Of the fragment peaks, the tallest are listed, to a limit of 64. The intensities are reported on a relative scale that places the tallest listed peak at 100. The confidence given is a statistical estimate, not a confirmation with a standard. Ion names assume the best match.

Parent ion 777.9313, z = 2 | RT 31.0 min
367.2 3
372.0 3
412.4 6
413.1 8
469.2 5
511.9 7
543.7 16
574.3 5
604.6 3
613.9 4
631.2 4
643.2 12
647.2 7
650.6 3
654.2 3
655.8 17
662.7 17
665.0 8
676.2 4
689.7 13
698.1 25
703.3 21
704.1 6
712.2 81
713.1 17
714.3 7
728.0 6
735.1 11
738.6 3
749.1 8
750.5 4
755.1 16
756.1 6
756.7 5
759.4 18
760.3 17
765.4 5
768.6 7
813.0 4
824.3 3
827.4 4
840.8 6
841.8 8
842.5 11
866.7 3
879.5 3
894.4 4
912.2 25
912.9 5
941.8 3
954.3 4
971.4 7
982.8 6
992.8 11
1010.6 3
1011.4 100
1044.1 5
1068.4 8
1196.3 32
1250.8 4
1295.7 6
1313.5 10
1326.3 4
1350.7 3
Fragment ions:
mz,ion
643.2,y6
971.4,y9
1313.5,y12
713.1,b6
912.2,b8
1011.4,b9
1068.4,b10
1196.3,b11
655.8,b12++
954.3,y9-NH3
894.4,b8-H2O
703.3,b13-H2O++
712.2,b13++ or y13-H2O++
Best hit: IQENVEKAVGQNIL
Confidence: near certain
Modified residues: none; Formula: C67H115N19O23; Theoretical neutral mass: 1553.8413 Da; Precursor error: +4.3 ppm; Matched intensity: 49%; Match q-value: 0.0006; Source protein: V/A-type H+-transporting ATPase subunit F (C8U37_101253, A0A2T5IRG7); Position in protein: 90-103; Measured neutral mass: 1553.848 Da; Residues the ladder does not order: I1-Q2, E3-V5, K7-A8

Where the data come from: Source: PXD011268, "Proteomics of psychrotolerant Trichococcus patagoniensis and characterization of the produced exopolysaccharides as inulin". The sample originates from Trichococcus patagoniensis. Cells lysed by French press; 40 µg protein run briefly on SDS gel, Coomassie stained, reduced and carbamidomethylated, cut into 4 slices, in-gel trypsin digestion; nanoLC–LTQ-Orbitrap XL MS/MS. Sample conditions: strain: DSM 18806T; material: cells; treatment: growth at 0 °C; extract: French press lysate, in-gel tryptic digest; fraction: gel slice d. Protein cleavage by trypsin. The fragmentation method was CID. Fragment m/z values are accurate only to about 0.5.